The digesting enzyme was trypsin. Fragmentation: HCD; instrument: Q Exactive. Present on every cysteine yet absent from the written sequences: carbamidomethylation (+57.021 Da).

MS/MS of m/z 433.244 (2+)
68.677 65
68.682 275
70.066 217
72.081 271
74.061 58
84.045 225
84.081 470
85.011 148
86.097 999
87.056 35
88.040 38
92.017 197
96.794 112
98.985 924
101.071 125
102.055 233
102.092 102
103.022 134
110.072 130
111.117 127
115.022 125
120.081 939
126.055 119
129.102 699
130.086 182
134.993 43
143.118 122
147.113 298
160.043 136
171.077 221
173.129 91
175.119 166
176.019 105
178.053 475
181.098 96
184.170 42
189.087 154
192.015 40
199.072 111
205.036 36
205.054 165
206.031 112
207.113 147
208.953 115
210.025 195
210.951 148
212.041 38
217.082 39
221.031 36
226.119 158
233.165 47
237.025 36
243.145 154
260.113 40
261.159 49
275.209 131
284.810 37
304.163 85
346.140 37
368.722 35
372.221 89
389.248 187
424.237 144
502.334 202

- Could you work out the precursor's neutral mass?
  (m/z − 1.00728) × 2 = 864.473 Da.

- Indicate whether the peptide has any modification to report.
  No, none.

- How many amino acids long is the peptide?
  Residues: 7.

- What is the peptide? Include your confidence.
  ESFLNKK
Est. probability: 0.99

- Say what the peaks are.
  y(1)	147.113
y(2)	275.209
y(3)	389.248
y(4)	502.334
y(6)++	368.722
b(2)	217.082
y(1)-H2O	129.102
y(1)-NH3	130.086
y(3)-NH3	372.221
b(2)-H2O	199.072
b(3)-H2O	346.140
a(1)	102.055
a(2)	189.087
precursor-H2O++	424.237
imm. E-H2O	84.045
imm. K-NH3	84.081
imm. L/I	86.097
imm. N	87.056
imm. F	120.081

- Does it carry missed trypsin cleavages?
  The missed-cleavage count is 1, with no cut after K6.

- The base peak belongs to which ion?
  m/z 86.097 is assigned as imm. L/I, that is, the immonium ion of leucine or isoleucine.

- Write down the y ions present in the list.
  y1, y2, y3, y4 and y6.